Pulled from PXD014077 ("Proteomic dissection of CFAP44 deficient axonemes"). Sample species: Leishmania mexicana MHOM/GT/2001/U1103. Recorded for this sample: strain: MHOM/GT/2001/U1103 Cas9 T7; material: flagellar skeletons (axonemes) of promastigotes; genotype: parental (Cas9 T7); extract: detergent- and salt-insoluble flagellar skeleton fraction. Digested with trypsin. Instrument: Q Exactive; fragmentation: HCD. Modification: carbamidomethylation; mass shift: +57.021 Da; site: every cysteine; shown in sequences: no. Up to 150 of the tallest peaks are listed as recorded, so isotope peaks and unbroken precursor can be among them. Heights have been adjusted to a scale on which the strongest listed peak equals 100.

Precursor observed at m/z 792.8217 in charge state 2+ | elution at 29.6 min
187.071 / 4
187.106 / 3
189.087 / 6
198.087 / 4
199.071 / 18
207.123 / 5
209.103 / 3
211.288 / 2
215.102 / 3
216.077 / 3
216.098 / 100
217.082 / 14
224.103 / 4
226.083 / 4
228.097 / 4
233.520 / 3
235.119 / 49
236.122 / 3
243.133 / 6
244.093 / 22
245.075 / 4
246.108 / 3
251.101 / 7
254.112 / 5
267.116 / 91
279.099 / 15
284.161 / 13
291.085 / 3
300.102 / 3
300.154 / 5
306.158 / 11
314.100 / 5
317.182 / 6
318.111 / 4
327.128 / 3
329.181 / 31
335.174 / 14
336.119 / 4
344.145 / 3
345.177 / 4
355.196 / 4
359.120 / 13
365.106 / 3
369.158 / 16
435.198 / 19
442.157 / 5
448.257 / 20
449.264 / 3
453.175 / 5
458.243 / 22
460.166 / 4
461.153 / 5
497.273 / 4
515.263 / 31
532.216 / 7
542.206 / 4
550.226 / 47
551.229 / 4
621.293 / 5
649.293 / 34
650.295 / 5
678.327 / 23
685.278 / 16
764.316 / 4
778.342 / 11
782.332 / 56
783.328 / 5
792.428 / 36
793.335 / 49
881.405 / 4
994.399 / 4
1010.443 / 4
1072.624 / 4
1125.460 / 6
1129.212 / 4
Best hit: DGADTDEVPHAEDVD
Confidence: secure
Modified residues: none
Chemical formula: C63H93N17O31
Precursor mass error: +4.1 ppm
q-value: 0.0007
Source protein: Heat shock 70 kDa protein (LMXM_26_1240, E9AYA3)
Position in protein: 627-641
Taxon: Leishmania mexicana
Order not shown by the fragments: D1-A3, H10-D15
Annotation: 215.102 y2-H2O, 216.098 a3, 226.083 b3-H2O, 244.093 b3, 306.158 int PHA, 344.145 int DEV, 359.120 b4, 435.198 int PHAE, 442.157 b5-H2O, 453.175 int HAED, 460.166 b5, 461.153 int DTDE, 550.226 int PHAED, 551.229 int PHAED M+1, 649.293 int PHAEDV, 650.295 int PHAEDV M+1, 685.278 y6, 764.316 y7-H2O, 782.332 y7, 783.328 y7 M+1, 881.405 y8, 1010.443 y9, 1125.460 y10